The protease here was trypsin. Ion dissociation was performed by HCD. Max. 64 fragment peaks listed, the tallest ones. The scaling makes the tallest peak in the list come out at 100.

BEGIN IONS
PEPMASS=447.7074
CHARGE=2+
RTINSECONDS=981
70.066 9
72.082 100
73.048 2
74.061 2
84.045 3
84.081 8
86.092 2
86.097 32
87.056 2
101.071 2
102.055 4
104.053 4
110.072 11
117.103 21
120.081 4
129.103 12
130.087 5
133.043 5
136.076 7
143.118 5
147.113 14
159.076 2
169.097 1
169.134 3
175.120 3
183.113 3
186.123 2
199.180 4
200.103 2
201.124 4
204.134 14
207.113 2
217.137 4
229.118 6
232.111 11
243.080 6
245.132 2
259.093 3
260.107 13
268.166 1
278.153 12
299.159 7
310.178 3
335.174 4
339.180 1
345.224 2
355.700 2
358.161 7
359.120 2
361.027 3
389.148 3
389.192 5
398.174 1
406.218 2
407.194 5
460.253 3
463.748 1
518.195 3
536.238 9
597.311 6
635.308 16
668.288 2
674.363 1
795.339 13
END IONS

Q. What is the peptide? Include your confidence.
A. VC[+57.0215]VEEMK
Confidence: 99%

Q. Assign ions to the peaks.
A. 147.113 y1, 278.153 y2, 407.194 y3, 536.238 y4, 635.308 y5, 795.339 y6, 398.174 y6^2+, 260.107 b2, 129.103 y1-18, 130.087 y1-17, 232.111 a2, 201.124 internal-VE-28, 229.118 internal-VE, 259.093 internal-EE, 358.161 internal-VEE, 389.148 internal-C[+57.0215]VE, 518.195 internal-C[+57.0215]VEE, 72.082 immonium V, 84.045 immonium E-18, 84.081 immonium K-17, 102.055 immonium E, 104.053 immonium M, 133.043 immonium C(cam)

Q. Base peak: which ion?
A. The peak at m/z 72.082 is the ion immonium V, which here means the immonium ion of valine.